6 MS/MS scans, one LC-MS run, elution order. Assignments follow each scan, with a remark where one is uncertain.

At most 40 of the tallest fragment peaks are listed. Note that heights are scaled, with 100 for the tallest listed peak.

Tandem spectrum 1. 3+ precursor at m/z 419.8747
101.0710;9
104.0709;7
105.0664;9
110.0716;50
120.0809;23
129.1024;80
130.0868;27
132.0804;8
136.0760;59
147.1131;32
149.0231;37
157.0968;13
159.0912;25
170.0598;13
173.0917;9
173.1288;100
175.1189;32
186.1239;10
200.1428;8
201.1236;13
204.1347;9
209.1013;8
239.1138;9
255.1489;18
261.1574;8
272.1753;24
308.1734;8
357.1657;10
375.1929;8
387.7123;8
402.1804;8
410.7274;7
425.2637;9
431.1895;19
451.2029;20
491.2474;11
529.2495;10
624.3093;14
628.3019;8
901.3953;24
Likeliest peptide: SIGVSDAHAASDK - 0.90
Formula: C51H84N16O21
Annotation: 110.07 imm(H), 129.10 y1-H2O, 130.09 y1-NH3, 147.11 y1, 173.13 a2, 201.12 b2, 451.20 y9^2, 491.25 y5, 529.25 y11^2, 628.30 y6, 901.40 y9

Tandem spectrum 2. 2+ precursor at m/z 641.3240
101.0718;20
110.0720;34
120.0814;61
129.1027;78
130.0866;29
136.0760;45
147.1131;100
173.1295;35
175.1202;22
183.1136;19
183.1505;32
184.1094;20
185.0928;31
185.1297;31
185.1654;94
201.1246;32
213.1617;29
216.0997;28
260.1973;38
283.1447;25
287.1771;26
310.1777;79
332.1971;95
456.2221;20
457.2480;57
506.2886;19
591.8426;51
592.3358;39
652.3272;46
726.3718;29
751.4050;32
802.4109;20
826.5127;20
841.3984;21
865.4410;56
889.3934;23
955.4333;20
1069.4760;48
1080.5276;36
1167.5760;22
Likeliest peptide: LSSQNVNYDLK isolated at M+1 - 0.90
Formula: C55H89N15O20
Annotation: 101.07 imm(Q), 129.10 y1-H2O, 130.09 y1-NH3, 136.08 imm(Y), 147.11 y1, 173.13 a2, 183.11 b2-H2O, 201.12 b2, 260.20 y2, 456.22 int. QNVN, 652.33 y5, 751.41 y6, 865.44 y7, 889.39 b8-NH3, 1080.53 y9, 1167.58 y10

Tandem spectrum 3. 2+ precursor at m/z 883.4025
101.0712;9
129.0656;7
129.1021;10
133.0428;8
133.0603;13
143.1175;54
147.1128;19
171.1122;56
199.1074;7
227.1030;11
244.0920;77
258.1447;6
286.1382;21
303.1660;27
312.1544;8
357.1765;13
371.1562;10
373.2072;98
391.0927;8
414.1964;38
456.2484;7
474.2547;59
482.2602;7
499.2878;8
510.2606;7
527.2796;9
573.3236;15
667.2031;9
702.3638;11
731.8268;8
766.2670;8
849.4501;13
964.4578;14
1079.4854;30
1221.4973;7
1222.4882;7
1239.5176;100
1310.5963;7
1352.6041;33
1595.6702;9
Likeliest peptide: AVDQIC(+57.02)DDFEVTPEK - 0.99
Formula: C75H116N18O29S
Annotation: 101.07 imm(Q), 129.10 y1-H2O, 133.04 imm(C(cam)), 143.12 a2, 147.11 y1, 171.11 b2, 199.11 int. TP, 227.10 int. PE, 244.09 int. DQ, 258.14 a3, 286.14 b3, 357.18 int. DQI, 373.21 y3, 391.09 int. C(+57.02)DD, 414.20 b4, 456.25 y4-H2O, 474.25 y4, 499.29 a5, 510.26 b5-NH3, 527.28 b5, 573.32 y5, 702.36 y6, 731.83 y12-H2O^2, 964.46 y8, 1079.49 y9, 1221.50 y10-H2O, 1222.49 y10-NH3, 1239.52 y10, 1352.60 y11, 1595.67 y13

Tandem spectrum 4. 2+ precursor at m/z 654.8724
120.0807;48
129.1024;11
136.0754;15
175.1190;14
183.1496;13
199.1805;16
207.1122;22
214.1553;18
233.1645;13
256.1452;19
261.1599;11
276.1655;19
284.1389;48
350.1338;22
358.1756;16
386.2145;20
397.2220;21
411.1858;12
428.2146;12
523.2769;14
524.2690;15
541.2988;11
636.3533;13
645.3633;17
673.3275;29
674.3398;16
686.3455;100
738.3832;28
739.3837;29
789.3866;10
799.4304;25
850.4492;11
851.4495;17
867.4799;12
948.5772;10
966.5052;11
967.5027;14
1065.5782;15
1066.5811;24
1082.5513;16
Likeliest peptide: LLPWLPPTDTR - 0.99
Formula: C62H97N15O16
Annotation: 175.12 y1, 199.18 a2, 276.17 y2, 397.22 int. LPW, 411.19 int. PPTD, 686.35 y6, 799.43 y7, 967.50 y8-H2O, 1082.55 y9

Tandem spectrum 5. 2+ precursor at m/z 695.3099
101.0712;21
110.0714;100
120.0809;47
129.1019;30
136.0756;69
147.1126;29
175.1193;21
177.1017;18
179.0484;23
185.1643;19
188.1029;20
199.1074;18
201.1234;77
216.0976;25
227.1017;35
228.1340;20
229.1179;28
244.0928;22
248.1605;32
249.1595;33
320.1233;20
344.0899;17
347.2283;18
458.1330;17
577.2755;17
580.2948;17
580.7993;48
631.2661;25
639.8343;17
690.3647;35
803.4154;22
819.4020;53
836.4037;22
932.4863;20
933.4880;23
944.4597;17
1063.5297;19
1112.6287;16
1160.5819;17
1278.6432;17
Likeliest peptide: C(+39.99)AENIELC(+57.02)ELR - 0.70
Annotation: 175.12 y1, 344.09 b3, 458.13 b4, 577.28 y4, 690.36 y5, 819.40 y6, 932.49 y7, 933.49 y7 M+1

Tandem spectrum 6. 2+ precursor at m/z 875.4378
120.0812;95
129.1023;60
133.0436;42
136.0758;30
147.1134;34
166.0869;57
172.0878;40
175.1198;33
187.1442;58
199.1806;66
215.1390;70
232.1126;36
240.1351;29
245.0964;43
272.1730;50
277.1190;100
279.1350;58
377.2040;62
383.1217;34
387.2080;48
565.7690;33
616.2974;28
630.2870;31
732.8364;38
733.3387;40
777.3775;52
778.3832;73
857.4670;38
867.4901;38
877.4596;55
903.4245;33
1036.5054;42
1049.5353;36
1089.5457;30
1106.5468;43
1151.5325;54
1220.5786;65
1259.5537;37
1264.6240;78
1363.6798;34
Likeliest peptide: ILC(+57.02)VLDYDNIDIQR - 0.80
Annotation: 133.04 imm(C(cam)), 136.08 imm(Y), 175.12 y1, 199.18 a2, 387.21 b3, 877.46 b7, 1036.51 y8, 1151.53 y9, 1264.62 y10, 1363.68 y11

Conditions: The proteins underwent trypsin digestion. MS2 fragmentation method: HCD.